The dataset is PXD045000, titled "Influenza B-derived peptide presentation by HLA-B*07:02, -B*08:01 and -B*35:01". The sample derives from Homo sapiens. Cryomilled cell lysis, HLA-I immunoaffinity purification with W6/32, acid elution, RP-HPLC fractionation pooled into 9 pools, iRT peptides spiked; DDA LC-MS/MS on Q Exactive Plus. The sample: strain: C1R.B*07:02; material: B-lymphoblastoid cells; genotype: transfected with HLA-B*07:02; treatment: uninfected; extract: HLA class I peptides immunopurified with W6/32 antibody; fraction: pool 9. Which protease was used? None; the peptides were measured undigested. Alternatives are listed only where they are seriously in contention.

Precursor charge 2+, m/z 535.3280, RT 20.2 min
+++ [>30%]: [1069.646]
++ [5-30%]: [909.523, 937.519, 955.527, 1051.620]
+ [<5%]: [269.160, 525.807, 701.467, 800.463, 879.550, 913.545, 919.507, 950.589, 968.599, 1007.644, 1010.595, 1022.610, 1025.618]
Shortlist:
1) RPDRKILAT: 0.90
Modifications: none
Calculated monoisotopic mass: 1068.6404 Da
Precursor error: +1.0 ppm
Explained intensity: 69%
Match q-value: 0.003
Taxon: Homo sapiens
Observed mass: 1068.641 Da
Order taken from the database: P2-D3, R4-L7
Peak annotations:
precursor	1069.65
b8	950.59
y8	913.55
y6	701.47
b7	879.55